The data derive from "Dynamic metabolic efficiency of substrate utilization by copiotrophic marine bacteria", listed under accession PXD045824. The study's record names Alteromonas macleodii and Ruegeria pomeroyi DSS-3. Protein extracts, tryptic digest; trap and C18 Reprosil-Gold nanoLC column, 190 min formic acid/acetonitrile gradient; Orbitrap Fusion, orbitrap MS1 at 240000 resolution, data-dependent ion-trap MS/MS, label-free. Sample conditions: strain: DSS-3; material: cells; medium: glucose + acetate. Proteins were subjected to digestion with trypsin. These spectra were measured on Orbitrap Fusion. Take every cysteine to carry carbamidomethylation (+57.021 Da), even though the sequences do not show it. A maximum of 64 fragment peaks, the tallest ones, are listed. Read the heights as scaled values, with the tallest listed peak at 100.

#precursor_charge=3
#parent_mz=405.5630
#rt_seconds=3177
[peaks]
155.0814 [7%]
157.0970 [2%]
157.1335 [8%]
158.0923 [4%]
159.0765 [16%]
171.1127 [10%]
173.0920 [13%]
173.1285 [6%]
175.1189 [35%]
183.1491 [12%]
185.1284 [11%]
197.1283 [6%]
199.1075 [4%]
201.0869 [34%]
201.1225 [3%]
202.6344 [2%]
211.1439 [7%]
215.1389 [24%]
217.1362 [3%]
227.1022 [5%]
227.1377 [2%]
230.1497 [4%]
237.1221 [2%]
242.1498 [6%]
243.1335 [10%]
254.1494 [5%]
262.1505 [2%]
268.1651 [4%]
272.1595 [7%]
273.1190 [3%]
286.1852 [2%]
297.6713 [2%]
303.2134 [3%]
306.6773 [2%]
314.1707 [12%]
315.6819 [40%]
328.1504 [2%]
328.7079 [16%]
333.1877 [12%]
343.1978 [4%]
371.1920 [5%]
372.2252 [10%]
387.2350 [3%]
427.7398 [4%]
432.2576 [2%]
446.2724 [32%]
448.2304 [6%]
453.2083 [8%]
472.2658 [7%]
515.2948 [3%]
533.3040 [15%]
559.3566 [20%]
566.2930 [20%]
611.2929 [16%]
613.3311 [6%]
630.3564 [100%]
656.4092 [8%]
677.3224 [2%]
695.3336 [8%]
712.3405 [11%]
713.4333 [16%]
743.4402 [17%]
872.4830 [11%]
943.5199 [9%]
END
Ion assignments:
630.3564 → y5
315.6819 → y5++
175.1189 → y1
201.0869 → int(AE)
215.1389 → int(EL-CO)
743.4402 → y6
159.0765 → b2
533.3040 → y4
173.0920 → int(AE-CO)
314.1707 → int(LAE)
183.1491 → int(LP-CO)
872.4830 → y7
185.1284 → int(LA)
171.1127 → int(GL)
243.1335 → int(EL)
372.2252 → y6++
943.5199 → y8
157.1335 → int(LA-CO)
472.2658 → y8++
272.1595 → b3
211.1439 → int(LP)
613.3311 → y5-NH3
242.1498 → int(GLA)
227.1022 → int(PE)
254.1494 → b3-H2O
371.1920 → int(GLAE)
343.1978 → b4
230.1497 → int(TK)
427.7398 → y7-H2O++
199.1075 → int(PE-CO)
158.0923 → y1-NH3
303.2134 → y2
515.2948 → y4-H2O
387.2350 → y3-NH3
306.6773 → y5-H2O++
328.1504 → int(PET)
202.6344 → y3++
286.1852 → y2-NH3
Best hit: TGLAELPETKR, 0.99
Molecular formula: C52H91N15O18
Calculated mass: 1213.6667 Da
Bond coverage: 9 of 10
Protein: site-specific DNA-methyltransferase (adenine-specific) (hsdM, Q5LPW6)
Location: 562-572
Taxon: Ruegeria pomeroyi
Measured neutral mass: 1213.667 Da